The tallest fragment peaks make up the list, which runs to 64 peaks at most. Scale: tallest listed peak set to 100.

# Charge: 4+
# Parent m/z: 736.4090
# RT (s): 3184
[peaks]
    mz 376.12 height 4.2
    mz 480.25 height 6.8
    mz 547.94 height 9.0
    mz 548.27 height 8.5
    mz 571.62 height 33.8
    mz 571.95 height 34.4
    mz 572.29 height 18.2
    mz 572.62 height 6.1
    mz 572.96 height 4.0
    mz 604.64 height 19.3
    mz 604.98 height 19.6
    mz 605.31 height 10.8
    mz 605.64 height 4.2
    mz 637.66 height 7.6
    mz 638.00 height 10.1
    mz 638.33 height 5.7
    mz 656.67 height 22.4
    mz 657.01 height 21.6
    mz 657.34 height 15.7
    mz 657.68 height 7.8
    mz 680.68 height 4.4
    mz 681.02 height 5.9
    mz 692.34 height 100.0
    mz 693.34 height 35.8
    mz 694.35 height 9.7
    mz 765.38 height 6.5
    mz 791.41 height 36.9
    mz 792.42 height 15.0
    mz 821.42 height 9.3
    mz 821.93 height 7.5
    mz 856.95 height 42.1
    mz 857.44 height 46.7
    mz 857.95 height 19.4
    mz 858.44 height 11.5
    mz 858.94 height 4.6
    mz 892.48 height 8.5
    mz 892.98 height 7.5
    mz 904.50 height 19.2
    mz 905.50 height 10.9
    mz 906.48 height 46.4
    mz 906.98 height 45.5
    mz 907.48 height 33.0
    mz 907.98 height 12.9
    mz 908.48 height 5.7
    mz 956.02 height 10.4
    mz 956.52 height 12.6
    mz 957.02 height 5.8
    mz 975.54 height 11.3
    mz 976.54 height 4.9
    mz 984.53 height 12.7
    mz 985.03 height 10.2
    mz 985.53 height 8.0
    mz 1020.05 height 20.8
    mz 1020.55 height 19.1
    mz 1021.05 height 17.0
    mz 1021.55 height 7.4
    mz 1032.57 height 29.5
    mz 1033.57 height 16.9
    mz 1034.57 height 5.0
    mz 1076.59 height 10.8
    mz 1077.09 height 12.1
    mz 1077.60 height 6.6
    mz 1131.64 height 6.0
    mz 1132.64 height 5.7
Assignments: y4 (480.25); y6 (692.34); y7 (791.41); y8 (904.50); y9 (975.54); y10 (1032.57); y11 (1131.64); b14(2+) (821.42); b14(3+) (548.27); b15(2+) (857.44); b15(3+) (571.95); b16(2+) (906.48); b16(3+) (604.98); b17(2+) (956.52); b17(3+) (638.00); b18(2+) (984.53); b18(3+) (657.01); b19(2+) (1020.05); b20(2+) (1077.09); y6 13C (693.34); y7 13C (792.42); y8 13C (905.50); y9 13C (976.54); y10 13C (1033.57)
Best candidate: MRIAEVYHGRLAMLAVVGALVPDYLGK (confidence 90%)
PTMs: none
Molecular formula: C134H220N36O34S2
Calculated mass: 2941.6034 Da
Precursor error: +1.2 ppm
Bond coverage: 9 of 26
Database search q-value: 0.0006
Precursor neutral mass: 2941.607 Da
Order taken from the database: M1-L14, P22-D23, Y24-K27

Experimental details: Sample origin: Euglena gracilis. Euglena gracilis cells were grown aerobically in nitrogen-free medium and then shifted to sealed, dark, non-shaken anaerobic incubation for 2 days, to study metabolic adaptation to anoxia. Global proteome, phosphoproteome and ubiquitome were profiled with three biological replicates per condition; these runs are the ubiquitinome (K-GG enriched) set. The sample: strain: NIES-48; material: cells; treatment: anaerobic (sealed, dark, no shaking, 2 days); medium: nitrogen-free modified Cramer-Myers medium pH 3.5; extract: K-epsilon-GG ubiquitin remnant peptide enrichment; method: timsTOF HT, 60 min gradient, DDA. Digestion: trypsin. Fragment tolerance: 0.5 m/z.